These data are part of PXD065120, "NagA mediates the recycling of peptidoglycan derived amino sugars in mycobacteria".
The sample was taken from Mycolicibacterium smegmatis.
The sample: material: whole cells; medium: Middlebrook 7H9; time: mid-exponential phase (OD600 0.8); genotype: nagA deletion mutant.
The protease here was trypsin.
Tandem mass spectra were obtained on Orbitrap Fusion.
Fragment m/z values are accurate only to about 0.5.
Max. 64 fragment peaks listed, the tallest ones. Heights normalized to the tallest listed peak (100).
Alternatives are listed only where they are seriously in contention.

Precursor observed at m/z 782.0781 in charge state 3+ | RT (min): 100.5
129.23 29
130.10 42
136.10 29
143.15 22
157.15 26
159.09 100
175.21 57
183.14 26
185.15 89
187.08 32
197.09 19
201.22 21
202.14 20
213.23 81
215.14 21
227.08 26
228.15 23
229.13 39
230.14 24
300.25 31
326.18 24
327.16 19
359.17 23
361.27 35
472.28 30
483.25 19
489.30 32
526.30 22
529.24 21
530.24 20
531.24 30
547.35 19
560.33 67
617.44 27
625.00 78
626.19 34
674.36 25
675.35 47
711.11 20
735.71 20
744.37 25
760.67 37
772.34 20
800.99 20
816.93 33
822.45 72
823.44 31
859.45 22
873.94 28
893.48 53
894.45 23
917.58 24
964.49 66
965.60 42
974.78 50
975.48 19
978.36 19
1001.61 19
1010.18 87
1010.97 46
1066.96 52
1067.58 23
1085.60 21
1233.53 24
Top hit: VLIANSNLVGDWATWPEFRR
Estimated confidence: secure, 99%
Chemical formula: C108H162N30O29; Monoisotopic mass: 2343.2124 Da; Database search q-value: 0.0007
Peak annotations:
129.23 29 ?
130.10 42 ?
136.10 29 ?
143.15 22 ?
157.15 26 y1-18
159.09 100 W immonium
175.21 57 y1
183.14 26 ?
185.15 89 a2
187.08 32 ?
197.09 19 ?
201.22 21 ?
202.14 20 ?
213.23 81 b2
215.14 21 ?
227.08 26 ?
228.15 23 ?
229.13 39 ?
230.14 24 ?
300.25 31 ?
326.18 24 b3
327.16 19 ?
359.17 23 ?
361.27 35 ?
472.28 30 ?
483.25 19 ?
489.30 32 ?
526.30 22 ?
529.24 21 ?
530.24 20 ?
531.24 30 ?
547.35 19 ?
560.33 67 ?
617.44 27 ?
625.00 78 y9^2
626.19 34 ?
674.36 25 ?
675.35 47 ?
711.11 20 y11^2
735.71 20 ?
744.37 25 ?
760.67 37 y12^2
772.34 20 ?
800.99 20 ?
816.93 33 y13^2
822.45 72 ?
823.44 31 ?
859.45 22 ?
873.94 28 y14^2
893.48 53 ?
894.45 23 ?
917.58 24 y15^2
964.49 66 ?
965.60 42 ?
974.78 50 y16^2
975.48 19 ?
978.36 19 ?
1001.61 19 ?
1010.18 87 y17^2
1010.97 46 ?
1066.96 52 y18^2
1067.58 23 ?
1085.60 21 b19^2
1233.53 24 ?